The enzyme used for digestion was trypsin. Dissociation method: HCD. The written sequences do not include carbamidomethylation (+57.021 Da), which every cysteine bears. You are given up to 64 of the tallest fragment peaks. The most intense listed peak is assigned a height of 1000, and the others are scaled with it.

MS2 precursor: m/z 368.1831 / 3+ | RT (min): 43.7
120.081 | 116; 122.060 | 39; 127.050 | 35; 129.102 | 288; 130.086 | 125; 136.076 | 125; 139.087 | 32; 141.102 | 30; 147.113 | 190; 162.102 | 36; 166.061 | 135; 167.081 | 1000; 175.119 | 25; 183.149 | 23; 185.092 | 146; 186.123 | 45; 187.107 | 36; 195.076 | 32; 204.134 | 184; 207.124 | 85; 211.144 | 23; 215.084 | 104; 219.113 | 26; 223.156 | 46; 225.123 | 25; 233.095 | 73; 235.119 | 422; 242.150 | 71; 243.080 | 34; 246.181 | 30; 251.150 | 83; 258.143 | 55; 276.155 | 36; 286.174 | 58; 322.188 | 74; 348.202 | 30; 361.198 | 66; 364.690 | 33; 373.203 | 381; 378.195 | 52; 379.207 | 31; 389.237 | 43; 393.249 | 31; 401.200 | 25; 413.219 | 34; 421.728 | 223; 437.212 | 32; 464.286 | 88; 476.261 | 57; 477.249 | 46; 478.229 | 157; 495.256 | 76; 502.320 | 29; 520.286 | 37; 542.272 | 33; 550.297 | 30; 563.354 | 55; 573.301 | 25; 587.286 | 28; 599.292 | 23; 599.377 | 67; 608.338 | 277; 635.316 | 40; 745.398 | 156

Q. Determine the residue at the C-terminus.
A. K, lysine.

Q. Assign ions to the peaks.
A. y1 +K at 147.113, y2 +G at 204.134, y4 +QY at 495.256, y5 +L at 608.338, y6 +H at 745.398, y6²⁺ at 373.203, y7²⁺ +P at 421.728, y1-H2O at 129.102, y1-NH3 at 130.086, y2-H2O at 186.123, y2-NH3 at 187.107, y4-NH3 at 478.229, y6-NH3²⁺ at 364.690, y7-NH3²⁺ at 413.219, b2-H2O at 243.080, a2 at 233.095, PHL internal at 348.202, HLQ internal at 379.207, PHLQ internal at 476.261, HLQY internal at 542.272, imm(Y) at 136.076

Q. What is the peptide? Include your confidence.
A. EMPHLQYGK [0.99]

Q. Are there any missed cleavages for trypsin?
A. Missed cleavages: none.